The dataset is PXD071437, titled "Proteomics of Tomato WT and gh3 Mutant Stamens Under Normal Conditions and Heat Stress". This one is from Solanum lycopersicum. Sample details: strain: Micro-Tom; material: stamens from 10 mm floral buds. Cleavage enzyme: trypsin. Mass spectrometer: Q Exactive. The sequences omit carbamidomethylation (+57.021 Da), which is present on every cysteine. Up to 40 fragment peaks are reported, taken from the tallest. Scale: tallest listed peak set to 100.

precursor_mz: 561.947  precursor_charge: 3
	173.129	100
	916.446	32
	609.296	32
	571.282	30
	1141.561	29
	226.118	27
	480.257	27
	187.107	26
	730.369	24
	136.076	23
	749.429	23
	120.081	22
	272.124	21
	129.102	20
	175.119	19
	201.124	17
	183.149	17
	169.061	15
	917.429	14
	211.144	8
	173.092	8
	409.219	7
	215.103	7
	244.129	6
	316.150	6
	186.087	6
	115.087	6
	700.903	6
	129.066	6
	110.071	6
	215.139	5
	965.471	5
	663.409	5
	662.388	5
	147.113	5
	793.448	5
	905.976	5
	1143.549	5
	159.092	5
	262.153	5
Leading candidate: TVDVGAPQWSMHSIR
Confidence: good, 90%
Elemental formula: C73H114N22O22S | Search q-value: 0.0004 | Measured neutral mass: 1682.819 Da
Matched peaks:
110.071 → Imm-H
129.066 → int GA
159.092 → Imm-W
173.129 → a(2)+
175.119 → y(1)+
187.107 → int VD-CO
201.124 → b(2)+
215.103 → int VD
226.118 → int PQ
272.124 → int DVG
316.150 → b(3)+
571.282 → y(9)++
730.369 → y(6)+
916.446 → y(7)+
1141.561 → y(9)+